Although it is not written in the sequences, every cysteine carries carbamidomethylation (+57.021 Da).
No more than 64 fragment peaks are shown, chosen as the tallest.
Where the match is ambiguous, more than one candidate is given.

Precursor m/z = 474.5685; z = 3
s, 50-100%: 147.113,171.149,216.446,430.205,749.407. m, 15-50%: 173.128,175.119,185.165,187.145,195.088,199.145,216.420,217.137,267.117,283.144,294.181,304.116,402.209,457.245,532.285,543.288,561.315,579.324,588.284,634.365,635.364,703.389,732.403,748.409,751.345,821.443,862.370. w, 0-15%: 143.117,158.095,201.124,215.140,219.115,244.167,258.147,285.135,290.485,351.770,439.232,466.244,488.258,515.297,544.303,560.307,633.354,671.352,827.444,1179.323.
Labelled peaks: 147.113 y1 +K; 294.181 y2 +F; 457.245 y3 +Y; 588.284 y4 +M; 751.345 y5 +Y; 430.205 b4; 543.288 b5 +I; 671.352 b6 +Q; 439.232 y3-18; 862.370 y6-17; 402.209 a4; 515.297 a5
Proposed peptides:
1. SRGEIQYMYFK 99%
Chemical formula: C65H96N16O18S | Calculated monoisotopic mass: 1420.6809 Da | Bonds covered: 7 of 10 | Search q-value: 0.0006 | Neutral mass: 1420.684 Da

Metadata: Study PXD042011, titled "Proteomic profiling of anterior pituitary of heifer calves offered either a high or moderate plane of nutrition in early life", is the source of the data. The biological source of the sample is Bos taurus. Sample conditions: material: anterior pituitary; treatment: high plane of nutrition; time: 21 weeks of age. Protease: trypsin. MS/MS on Q Exactive HF, fragmentation by HCD.